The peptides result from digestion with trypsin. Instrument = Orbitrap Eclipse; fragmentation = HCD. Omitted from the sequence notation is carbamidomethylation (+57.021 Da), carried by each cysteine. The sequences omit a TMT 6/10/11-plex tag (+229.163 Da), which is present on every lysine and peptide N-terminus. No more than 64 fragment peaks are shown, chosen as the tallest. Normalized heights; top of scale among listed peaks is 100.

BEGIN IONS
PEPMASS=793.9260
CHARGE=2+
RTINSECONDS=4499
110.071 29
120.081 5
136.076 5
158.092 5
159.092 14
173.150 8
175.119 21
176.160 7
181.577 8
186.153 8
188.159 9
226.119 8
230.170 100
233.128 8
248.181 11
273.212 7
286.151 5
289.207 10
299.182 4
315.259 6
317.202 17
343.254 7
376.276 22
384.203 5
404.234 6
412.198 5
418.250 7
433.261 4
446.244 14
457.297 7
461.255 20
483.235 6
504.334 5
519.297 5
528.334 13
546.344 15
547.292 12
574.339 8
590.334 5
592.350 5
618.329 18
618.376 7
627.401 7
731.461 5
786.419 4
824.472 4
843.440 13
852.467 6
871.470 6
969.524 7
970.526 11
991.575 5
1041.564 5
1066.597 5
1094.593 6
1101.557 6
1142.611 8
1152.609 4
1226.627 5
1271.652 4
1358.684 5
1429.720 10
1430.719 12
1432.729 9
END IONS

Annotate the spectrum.
y1-NH3 = 158.092; imm W = 159.092; y1 = 175.119; int(PAG) = 226.119; tag ion = 230.170; y2-NH3 = 286.151; a1 = 289.207; b1 = 317.202; int(PAGW) = 412.198; a2 = 418.250; b2 = 446.244; int(PAGWA) = 483.235; a3 = 519.297; b3 = 547.292; a4 = 590.334; b4 = 618.329; b6 = 786.419; b7 = 843.440; y9 = 969.524

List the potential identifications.
SETAPAGWALAQR
Probability correct: 99%

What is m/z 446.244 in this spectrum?
The signal at m/z 446.244 corresponds to b2, namely the first 2 residues (SE), charge 1+.

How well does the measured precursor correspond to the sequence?
Calc. m/z 793.9280, error -2.6 ppm.